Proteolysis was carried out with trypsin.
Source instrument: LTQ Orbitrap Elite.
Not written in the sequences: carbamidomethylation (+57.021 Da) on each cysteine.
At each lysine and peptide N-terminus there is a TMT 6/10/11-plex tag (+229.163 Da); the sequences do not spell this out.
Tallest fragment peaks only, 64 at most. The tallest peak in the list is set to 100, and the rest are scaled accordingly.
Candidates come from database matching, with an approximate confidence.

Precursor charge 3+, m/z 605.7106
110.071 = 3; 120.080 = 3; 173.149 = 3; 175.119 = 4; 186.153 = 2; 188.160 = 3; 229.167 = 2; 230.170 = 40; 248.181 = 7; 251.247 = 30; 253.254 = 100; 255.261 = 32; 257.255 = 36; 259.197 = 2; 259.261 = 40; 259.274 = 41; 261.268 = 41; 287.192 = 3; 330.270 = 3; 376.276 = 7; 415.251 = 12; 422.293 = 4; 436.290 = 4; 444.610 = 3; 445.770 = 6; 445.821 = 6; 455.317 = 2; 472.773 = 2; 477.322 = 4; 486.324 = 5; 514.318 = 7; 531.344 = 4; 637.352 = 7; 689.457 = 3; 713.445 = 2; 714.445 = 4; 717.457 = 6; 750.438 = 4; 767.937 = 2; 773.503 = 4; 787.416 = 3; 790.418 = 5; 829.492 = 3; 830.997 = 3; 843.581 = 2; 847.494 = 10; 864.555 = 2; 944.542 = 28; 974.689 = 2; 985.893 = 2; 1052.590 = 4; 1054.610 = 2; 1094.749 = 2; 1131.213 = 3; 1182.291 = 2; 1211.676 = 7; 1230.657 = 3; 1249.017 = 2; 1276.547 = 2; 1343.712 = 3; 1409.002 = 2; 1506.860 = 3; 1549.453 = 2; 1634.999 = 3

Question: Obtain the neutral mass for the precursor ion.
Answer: 1814.110 Da, i.e. (m/z − 1.00728) × 3.

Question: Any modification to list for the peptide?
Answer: No, nothing to report.

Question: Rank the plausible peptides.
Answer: {"GQVKPPLCTK": "fairly confident"}

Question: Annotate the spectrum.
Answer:
376.28 → y1
477.32 → y2
637.35 → y3
750.44 → y4
847.49 → y5
944.54 → y6
472.77 → y6(2+)
287.19 → b1
415.25 → b2
514.32 → b3
436.29 → b4(2+)
259.20 → a1
486.32 → a3
230.17 → whole tag

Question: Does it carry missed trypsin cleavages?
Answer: No missed cleavages.